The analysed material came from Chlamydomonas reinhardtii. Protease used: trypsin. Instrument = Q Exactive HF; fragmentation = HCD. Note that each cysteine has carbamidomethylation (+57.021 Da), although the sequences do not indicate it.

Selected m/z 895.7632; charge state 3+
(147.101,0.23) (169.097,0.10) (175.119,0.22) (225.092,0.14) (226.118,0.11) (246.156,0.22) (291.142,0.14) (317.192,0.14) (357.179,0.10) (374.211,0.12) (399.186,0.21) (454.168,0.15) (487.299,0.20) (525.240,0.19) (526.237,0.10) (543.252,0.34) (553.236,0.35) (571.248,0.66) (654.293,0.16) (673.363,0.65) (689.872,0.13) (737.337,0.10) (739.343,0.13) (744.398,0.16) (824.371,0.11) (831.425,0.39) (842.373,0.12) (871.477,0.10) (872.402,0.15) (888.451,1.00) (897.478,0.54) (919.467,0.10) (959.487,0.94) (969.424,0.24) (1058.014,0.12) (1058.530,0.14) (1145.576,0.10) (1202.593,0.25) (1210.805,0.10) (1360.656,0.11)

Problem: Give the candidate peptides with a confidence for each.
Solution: AGGN[Deamidated]GGGVPATEPSTASAGSVAGSAGELQAR
Probability correct: 0.85
Other contenders: other (0.15)

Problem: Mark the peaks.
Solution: 169.097 (int. PA), 175.119 (y1), 246.156 (y2), 374.211 (y3), 399.186 (int. PATE), 454.168 (b7-H2O), 487.299 (y4), 543.252 (a8), 553.236 (b8-H2O), 571.248 (b8), 673.363 (y6), 739.343 (b10), 744.398 (y7), 831.425 (y8), 888.451 (y9), 959.487 (y10), 969.424 (b12), 1058.014 (y23++), 1145.576 (y12), 1202.593 (y13), 1360.656 (y15)